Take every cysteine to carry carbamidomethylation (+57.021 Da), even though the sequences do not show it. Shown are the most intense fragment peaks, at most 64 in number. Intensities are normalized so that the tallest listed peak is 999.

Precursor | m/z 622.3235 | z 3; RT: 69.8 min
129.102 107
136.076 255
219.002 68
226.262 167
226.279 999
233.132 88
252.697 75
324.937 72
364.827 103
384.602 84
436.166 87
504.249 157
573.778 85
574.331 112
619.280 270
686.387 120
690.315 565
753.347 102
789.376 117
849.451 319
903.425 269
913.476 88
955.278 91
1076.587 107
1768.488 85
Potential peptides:
* M[Oxidation]IKPLSYLNVADNSGAR | 90%
Modified residues: oxidation on M1 | Elemental formula: C80H133N23O26S | Calculated mass: 1863.9513 Da | Mass error: -1.4 ppm | Backbone bonds with an ion: 7 of 16 | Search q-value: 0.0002 | From protein: Large ribosomal subunit protein uL14c (rpl14, P11094) | Taxon: Chlamydomonas reinhardtii | Neutral mass: 1863.949 Da
Assigned peaks: 504.249 y5, 619.280 y6, 690.315 y7, 789.376 y8, 903.425 y9, 686.387 b6, 849.451 b7, 1076.587 b9, 233.132 a2, 136.076 Imm-Y

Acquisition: The study covers Synechocystis sp. PCC 6803 and Chlamydomonas reinhardtii. Recorded for this sample: extract: co-immunoprecipitation eluate, in-gel trypsin digest. The proteins underwent trypsin digestion. The fragments were produced by HCD.